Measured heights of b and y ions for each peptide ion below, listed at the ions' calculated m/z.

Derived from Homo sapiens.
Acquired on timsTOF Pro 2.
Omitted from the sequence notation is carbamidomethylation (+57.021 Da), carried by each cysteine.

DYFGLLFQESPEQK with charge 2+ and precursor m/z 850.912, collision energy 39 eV
275.17 43 y2+
279.10 100 b2+
404.21 37 y3+
426.17 33 b3+
483.19 40 b4+
501.27 78 y4+
588.30 56 y5+
596.27 81 b5+
709.36 27 b6+
717.34 43 y6+
845.40 47 y7+
856.42 28 b7+
992.47 62 y8+
1105.55 39 y9+
1200.56 22 b10+
1275.66 43 y11+

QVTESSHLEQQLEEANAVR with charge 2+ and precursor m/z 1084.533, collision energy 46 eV
530.30 86 y5+
788.39 100 y7+
882.43 90 b8+
1029.53 100 y9+
1286.63 50 y11+
1399.72 52 y12+

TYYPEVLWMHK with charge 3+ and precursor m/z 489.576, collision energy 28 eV
525.23 100 b4+
601.29 80 y4+
601.80 100 y9++
654.28 64 b5+
753.35 45 b6+
813.44 96 y6+
1039.54 55 y8+

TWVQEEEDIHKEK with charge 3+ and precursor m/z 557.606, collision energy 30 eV
288.13 67 b2+
387.20 43 b3+
404.25 59 y3+
449.74 58 y7++
541.31 73 y4+
578.78 61 y9++
634.28 64 b10++
642.81 56 y10++
644.30 33 b5+
654.39 47 y5+
692.34 100 y11++
769.42 33 y6+
785.38 34 y12++
898.46 42 y7+
1027.51 42 y8+
1156.55 59 y9+
1267.56 27 b10+
1284.61 42 y10+

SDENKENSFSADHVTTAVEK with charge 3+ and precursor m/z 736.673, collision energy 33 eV
276.16 56 y2+
332.11 56 b3+
648.36 31 y6+
731.30 100 b13++
747.42 42 y7+
881.93 60 y16++
904.36 52 b8+

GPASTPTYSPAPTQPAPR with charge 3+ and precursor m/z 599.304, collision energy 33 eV
313.15 72 b4+
343.21 70 y3+
440.26 85 y4+
568.32 70 y5+
669.37 58 y6+
691.86 57 y13++
766.42 45 y7+
775.36 43 b8+
837.46 31 y8+
862.39 54 b9+
934.51 48 y9+
1021.54 24 y10+
1030.48 100 b11+
1127.54 43 b12+
1184.61 38 y11+
1356.64 30 b14+